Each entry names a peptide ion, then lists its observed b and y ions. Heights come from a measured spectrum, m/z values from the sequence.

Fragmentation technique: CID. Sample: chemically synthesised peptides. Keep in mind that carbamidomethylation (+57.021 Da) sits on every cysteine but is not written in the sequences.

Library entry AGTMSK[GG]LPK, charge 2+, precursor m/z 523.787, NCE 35
230.114 120 b3
244.166 480 y2
300.197 30 y4++
343.713 20 y5++
357.250 250 y3
361.154 50 b4
402.208 30 b7++
409.234 110 y6++
448.186 40 b5
450.734 999 b8++
459.758 420 y7++
488.268 210 y8++
599.388 250 y4
686.420 689 y5
690.324 190 b6
803.408 589 b7
817.460 250 y6
900.461 50 b8
918.508 30 y7

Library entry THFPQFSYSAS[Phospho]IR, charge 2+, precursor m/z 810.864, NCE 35
239.114 230 b2
288.203 100 y2
379.685 10 b6++
386.182 999 b3
388.671 10 y6++
423.201 10 b7++
432.187 30 y7++
455.201 50 y3
483.235 30 b4
505.721 40 y8++
526.238 50 y4
548.248 30 b9++
569.750 90 y9++
583.767 30 b10++
611.294 110 b5
613.271 80 y5
618.276 70 y10++
667.266 20 b11++
691.811 240 y11++
723.808 60 b12++
758.362 170 b6
760.340 120 y12++
776.334 70 y6
845.394 50 b7
863.366 80 y7
1008.457 110 b8
1010.434 70 y8
1095.489 60 b9
1138.493 400 y9
1166.526 50 b10
1235.546 889 y10
1333.525 10 b11
1382.614 260 y11
1446.609 10 b12

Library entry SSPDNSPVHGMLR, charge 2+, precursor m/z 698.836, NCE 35
288.203 10 y2
405.226 20 y7++
419.243 10 y3
476.265 120 y4
505.764 120 y9++
563.277 10 y10++
588.226 20 b6
611.803 999 y11++
613.324 130 y5
655.320 30 y12++
712.392 10 y6
784.347 20 b8
809.445 220 y7
896.477 80 y8
921.406 70 b9
1010.520 50 y9
1109.468 10 b11
1125.547 10 y10
1222.552 40 b12

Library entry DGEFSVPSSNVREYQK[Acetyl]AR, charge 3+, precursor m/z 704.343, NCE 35
302.098 70 b3
449.167 60 b4
536.199 50 b5
635.267 200 b6
646.839 30 y10++
690.355 10 y11++
738.881 999 y12++
788.416 140 y13++
831.932 509 y14++
905.466 500 y15++
906.384 60 b9

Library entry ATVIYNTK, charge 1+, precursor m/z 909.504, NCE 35
272.160 40 b3
362.203 390 y3
385.245 160 b4
525.267 999 y4
548.308 120 b5
638.351 629 y5
662.351 90 b6
737.419 200 y6
763.398 200 b7
838.467 30 y7

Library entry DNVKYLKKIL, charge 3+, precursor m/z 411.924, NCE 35
132.102 78 y1
230.077 255 b2
245.186 59 y2
251.192 20 y4++
307.734 59 y5++
329.146 59 b3
367.198 39 b6++
389.265 392 y6++
453.313 451 y7++
457.241 39 b4
495.293 235 b8++
501.376 216 y4
502.847 999 y8++
551.835 666 b9++
559.868 392 y9++
614.460 39 y5
620.304 78 b5
733.388 39 b6
777.523 98 y6
861.483 20 b7

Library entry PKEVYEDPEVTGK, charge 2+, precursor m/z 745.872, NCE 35
226.155 70 b2
305.182 80 y3
355.198 100 b3
404.250 60 y4
454.266 130 b4
533.293 10 y5
544.251 10 b9++
593.785 10 b10++
617.329 130 b5
630.346 999 y6
672.820 10 b12++
697.346 90 y12++
861.399 659 b7
874.415 200 y8
1037.479 440 y9
1087.494 60 b9
1136.547 220 y10
1186.563 110 b10
1265.590 310 y11
1287.610 50 b11
1344.632 20 b12

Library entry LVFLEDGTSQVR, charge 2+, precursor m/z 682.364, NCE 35
213.160 70 b2
274.187 130 y2
360.228 220 b3
402.246 140 y3
446.212 40 y8++
473.312 140 b4
489.278 330 y4
576.288 999 y10++
590.326 120 y5
602.355 250 b5
625.822 40 y11++
647.347 360 y6
717.382 160 b6
762.374 559 y7
774.403 50 b7
875.451 140 b8
891.417 699 y8
962.483 60 b9
1004.501 300 y9
1090.542 130 b10
1151.569 420 y10
1189.610 150 b11

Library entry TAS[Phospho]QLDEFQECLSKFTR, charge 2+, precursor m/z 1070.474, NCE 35
423.235 240 y3
468.149 40 b4
551.330 90 y4
581.233 30 b5
638.362 240 y5
696.260 70 b6
722.848 40 y11++
751.446 80 y6
780.362 100 y12++
836.904 180 y13++
900.933 999 y14++
911.477 320 y7
932.895 70 b15++
972.371 140 b8
984.432 480 y15++
1040.519 230 y8
1168.578 190 y9
1229.472 60 b10
1315.646 230 y10
1444.689 430 y11
1559.716 200 y12
1672.800 120 y13
1800.859 40 y14
1864.782 10 b15